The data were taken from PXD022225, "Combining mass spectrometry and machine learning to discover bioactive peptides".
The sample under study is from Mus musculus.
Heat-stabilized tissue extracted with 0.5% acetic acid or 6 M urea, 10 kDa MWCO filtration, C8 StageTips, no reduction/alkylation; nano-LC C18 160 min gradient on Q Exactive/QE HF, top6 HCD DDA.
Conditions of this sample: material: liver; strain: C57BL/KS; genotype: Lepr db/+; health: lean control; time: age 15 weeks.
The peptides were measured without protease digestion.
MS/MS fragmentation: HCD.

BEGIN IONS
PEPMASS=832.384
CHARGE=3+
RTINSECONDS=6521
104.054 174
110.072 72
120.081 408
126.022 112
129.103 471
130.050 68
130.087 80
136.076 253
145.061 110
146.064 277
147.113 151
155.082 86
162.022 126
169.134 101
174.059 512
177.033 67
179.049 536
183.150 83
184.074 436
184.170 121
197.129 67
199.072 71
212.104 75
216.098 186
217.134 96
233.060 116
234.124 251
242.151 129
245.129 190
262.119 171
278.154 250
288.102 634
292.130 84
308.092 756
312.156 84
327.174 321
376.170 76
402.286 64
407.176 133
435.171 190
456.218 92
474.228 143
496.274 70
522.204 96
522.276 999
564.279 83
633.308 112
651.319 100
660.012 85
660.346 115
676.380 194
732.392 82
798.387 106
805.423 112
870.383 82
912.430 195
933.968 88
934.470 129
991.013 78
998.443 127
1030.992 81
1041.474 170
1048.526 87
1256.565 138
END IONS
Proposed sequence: [Acetyl]-MNFSGKYQLQSQENFEPFMK
Assignment confidence: 0.99
Mods: acetylation on the N-terminus
Chemical formula: C112H163N27O34S2
Calculated mass: 2494.1297 Da
Bonds covered: 14 of 19
From protein: Fatty acid-binding protein, liver (Fabp1, P12710)
Species: Mus musculus
What each peak is: y4 at 522.276, b2 at 288.102, b1 at 174.059, y1-H2O at 129.103, imm F at 120.081, a1 at 146.064, imm Y at 136.076, int. NF-CO at 234.124, y2 at 278.154, y7 at 912.430, int. PF at 245.129, b3 at 435.171, int. QS at 216.098, imm M at 104.054, int. NF at 262.119, y8 at 1041.474, y1 at 147.113, y10 at 1256.565, a3 at 407.176, int. QL at 242.151, b8 at 998.443, y5-H2O at 633.308, int. SG at 145.061, y6 at 798.387, y5 at 651.319, b4 at 522.204, int. PF-CO at 217.134, int. YQ at 292.130, b7 at 870.383, y17 2+ at 1030.992, y1-NH3 at 130.087, int. PFM at 376.170